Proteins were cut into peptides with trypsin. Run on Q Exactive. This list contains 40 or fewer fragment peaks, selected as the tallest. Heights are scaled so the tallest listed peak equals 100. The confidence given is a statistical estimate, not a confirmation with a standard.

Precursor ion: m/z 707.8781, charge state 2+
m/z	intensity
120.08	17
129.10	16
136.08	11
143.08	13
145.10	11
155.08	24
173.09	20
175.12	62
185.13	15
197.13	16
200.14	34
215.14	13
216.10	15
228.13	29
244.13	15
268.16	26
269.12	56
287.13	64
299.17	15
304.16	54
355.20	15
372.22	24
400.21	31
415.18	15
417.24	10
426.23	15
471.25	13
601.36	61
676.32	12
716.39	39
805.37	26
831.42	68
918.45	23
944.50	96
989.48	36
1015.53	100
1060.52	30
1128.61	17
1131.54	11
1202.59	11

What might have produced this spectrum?
ATNLAIDDALLER 0.99

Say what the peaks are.
1015.53 [y9] | 944.50 [y8] | 831.42 [y7] | 287.13 [b3] | 175.12 [y1] | 601.36 [y5] | 269.12 [b3-18] | 304.16 [y2] | 716.39 [y6] | 200.14 [int NL-28] | 400.21 [b4] | 228.13 [int NL] | 372.22 [a4] | 155.08 [b2-18] | 173.09 [b2] | 1128.61 [y10] | 415.18 [int AIDD] | 299.17 [int NLA] | 216.10 [int TN] | 185.13 [int LA] | 471.25 [b5] | 145.10 [a2] | 417.24 [y3]
Probably mixed in: LTAAAALESIGDER/2 at m/z 708.86, with 215.14 [b2] | 676.32 [y6] | 805.37 [y7] | 918.45 [y8] | 989.48 [y9] | 1060.52 [y10] | 1202.59 [y12]